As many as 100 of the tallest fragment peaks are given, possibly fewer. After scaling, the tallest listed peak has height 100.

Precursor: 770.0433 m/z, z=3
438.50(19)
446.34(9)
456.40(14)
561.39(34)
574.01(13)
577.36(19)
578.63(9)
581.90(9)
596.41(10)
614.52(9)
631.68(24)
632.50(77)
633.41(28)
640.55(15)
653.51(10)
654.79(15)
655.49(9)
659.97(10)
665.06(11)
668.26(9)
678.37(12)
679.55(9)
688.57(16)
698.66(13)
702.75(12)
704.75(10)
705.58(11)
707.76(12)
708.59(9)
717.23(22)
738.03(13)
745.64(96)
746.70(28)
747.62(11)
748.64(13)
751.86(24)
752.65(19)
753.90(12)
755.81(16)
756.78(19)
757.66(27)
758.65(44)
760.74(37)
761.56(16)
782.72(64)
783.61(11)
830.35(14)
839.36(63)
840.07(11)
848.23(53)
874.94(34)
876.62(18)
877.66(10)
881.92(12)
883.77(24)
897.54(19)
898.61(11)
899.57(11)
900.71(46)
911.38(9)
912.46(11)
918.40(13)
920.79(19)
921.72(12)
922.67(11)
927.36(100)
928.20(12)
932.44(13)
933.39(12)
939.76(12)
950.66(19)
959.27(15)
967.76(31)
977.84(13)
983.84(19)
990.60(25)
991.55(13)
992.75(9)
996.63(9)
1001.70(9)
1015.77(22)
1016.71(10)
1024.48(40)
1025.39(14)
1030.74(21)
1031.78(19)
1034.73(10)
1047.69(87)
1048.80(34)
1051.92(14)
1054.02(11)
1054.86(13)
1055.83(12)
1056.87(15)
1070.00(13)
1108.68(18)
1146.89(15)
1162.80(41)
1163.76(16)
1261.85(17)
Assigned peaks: 446.34 = y4 | 561.39 = y5 | 632.50 = y6 | 745.64 = y7 | 876.62 = y8 | 990.60 = y9 | 1047.69 = y10 | 1146.89 = y11 | 574.01 = y11^2 | 848.23 = y16^2 | 883.77 = y17^2 | 927.36 = y18^2 | 983.84 = y19^2 | 1070.00 = y21^2 | 456.40 = b5 | 900.71 = b10 | 1162.80 = b12 | 1261.85 = b13 | 631.68 = b13^2 | 659.97 = b14^2 | 717.23 = b15^2 | 782.72 = b16^2 | 839.36 = b17^2 | 967.76 = b20^2 | 1024.48 = b21^2 | 653.51 = b8-H2O | 614.52 = b7 or y6-H2O | 633.41 = y6+i | 746.70 = y7+i | 877.66 = y8+i | 991.55 = y9+i | 1048.80 = y10+i | 1163.76 = b12+i
ID: AVATISAGNDDFVGNMIADAIDK (confidence 99%)
Precursor mass error: +1.2 ppm; Matched intensity: 53%; Bonds covered: 16 of 22; Protein match: RuBisCO large subunit-binding protein subunit alpha, chloroplastic (SELMODRAFT_104038, D8RRA0); Position in protein: 150-172; Species: Selaginella moellendorffii

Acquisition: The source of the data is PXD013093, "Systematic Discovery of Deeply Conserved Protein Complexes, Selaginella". This one is from Selaginella moellendorffii. Sample conditions: run type: fraction series; material: green tissue; extract: native protein extract, size exclusion chromatography; fraction: SEC fraction 20. Protease for the digest: trypsin. Instrument of acquisition: Orbitrap Fusion Lumos. Expect fragment mass errors of up to 0.5 m/z.